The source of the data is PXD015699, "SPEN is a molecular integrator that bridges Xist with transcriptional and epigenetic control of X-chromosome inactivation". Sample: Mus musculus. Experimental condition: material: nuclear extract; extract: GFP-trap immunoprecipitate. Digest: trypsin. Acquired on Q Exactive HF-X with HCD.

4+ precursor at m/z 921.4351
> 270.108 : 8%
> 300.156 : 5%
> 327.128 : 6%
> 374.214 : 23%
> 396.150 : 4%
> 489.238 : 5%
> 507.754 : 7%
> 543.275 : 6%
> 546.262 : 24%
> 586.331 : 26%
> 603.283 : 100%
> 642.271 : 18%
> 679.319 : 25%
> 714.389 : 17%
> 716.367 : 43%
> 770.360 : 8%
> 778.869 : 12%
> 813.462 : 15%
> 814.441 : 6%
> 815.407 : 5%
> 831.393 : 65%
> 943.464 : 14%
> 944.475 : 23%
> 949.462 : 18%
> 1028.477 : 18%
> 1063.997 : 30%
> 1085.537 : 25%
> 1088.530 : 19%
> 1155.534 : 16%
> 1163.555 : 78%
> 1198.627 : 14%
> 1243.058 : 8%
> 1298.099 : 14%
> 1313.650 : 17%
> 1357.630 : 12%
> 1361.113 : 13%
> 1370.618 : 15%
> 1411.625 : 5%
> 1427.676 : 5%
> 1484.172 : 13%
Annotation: 270.11 int(PGN[+0.9840]); 300.16 b3; 327.13 int(PGN[+0.9840]G); 374.21 y4; 489.24 y5; 507.75 b9^2; 543.28 b10^2; 546.26 y6; 603.28 y7; 679.32 y15^2; 716.37 y8; 770.36 b14-17^2; 778.87 b14^2; 815.41 b7; 831.39 y9; 943.46 b8; 944.48 y10; 949.46 b18^2; 1028.48 y22^2; 1064.00 y23^2; 1085.54 b10; 1088.53 y12; 1163.56 b22^2; 1198.63 b11; 1243.06 y26^2; 1298.10 b25^2; 1313.65 b12; 1357.63 y15; 1361.11 b27-18^2; 1370.62 y29^2; 1484.17 b29^2
Best candidate: ADLMDRLQAALDNEAGGRPAMEPGN[+0.9840]GSLDLGGDAAGR (probable, 95%)
Elemental formula: C149H244N48O57S2; Calculated monoisotopic mass: 3681.7111 Da; Precursor mass error: +0.0 ppm; Cleavages seen: 19 of 36; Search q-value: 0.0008; Protein match: Heterogeneous nuclear ribonucleoprotein U (Hnrnpu, Q8VEK3); Location: 32-68; Species: Mus musculus; Precursor neutral mass: 3681.711 Da; Order not fixed by the main ion series: A1-L3, M4-L7, N13-E14, G16-R18, P19-E22, P23-N25, G26-S27, A34-R37